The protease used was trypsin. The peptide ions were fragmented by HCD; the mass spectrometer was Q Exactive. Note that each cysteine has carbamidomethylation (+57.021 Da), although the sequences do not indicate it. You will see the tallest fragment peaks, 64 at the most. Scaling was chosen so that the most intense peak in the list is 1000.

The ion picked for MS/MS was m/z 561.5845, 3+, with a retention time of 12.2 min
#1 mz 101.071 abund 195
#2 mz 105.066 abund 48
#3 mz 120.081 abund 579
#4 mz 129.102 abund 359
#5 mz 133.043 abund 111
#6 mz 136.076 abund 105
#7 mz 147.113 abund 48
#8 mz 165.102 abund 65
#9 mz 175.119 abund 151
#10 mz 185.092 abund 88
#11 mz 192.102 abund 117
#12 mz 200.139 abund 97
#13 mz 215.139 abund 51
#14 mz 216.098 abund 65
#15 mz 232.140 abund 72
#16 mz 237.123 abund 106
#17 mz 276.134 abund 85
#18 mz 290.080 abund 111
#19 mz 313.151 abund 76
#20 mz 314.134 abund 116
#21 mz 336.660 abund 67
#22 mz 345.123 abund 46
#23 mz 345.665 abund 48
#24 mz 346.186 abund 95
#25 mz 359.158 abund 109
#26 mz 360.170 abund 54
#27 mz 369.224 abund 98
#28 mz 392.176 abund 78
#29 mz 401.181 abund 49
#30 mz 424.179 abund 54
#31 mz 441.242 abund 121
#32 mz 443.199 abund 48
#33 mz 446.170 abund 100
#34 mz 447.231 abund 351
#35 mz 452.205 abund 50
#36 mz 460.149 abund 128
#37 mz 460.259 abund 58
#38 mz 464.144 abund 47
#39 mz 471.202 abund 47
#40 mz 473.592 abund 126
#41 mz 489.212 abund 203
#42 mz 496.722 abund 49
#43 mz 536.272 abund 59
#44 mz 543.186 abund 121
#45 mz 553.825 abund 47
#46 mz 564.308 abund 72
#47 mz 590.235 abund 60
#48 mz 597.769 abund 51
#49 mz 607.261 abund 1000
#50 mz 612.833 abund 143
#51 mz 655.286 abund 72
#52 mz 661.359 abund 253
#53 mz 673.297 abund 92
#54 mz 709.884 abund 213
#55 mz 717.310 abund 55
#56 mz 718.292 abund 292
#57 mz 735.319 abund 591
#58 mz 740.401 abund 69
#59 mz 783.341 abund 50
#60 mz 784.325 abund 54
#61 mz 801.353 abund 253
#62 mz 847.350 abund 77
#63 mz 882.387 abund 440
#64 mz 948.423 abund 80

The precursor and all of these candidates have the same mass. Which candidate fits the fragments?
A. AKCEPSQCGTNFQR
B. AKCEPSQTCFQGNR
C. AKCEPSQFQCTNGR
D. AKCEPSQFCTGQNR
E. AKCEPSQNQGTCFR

(C)
A count of matched b and y ions gives 9 for A, 10 for B, 15 for C, 11 for D and 9 for E.

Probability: 98%
Fragment ions: y1 +R = 175.119; y2 +G = 232.140; y3 +N = 346.186; y4 +T = 447.231; y5 +C = 607.261; y6 +Q = 735.319; y7 +F = 882.387; y10(2+) +PSQ = 597.769; b2 +AK = 200.139; b3 +C = 360.170; b4 +E = 489.212; b6 +PS = 673.297; b7 +Q = 801.353; b7(2+) = 401.181; b8 +F = 948.423; y5-NH3 = 590.235; y6-H2O = 717.310; y6-NH3 = 718.292; y6-H2O(2+) = 359.158; y8-H2O(2+) = 496.722; b4-H2O = 471.202; b6-H2O = 655.286; b7-H2O = 783.341; b7-NH3 = 784.325; b7-H2O(2+) = 392.176; internal-PS = 185.092; internal-SQ = 216.098; internal-QF = 276.134; internal-CE = 290.080; internal-PSQ = 313.151; internal-EPS = 314.134; Q immonium = 101.071; F immonium = 120.081; C(cam) immonium = 133.043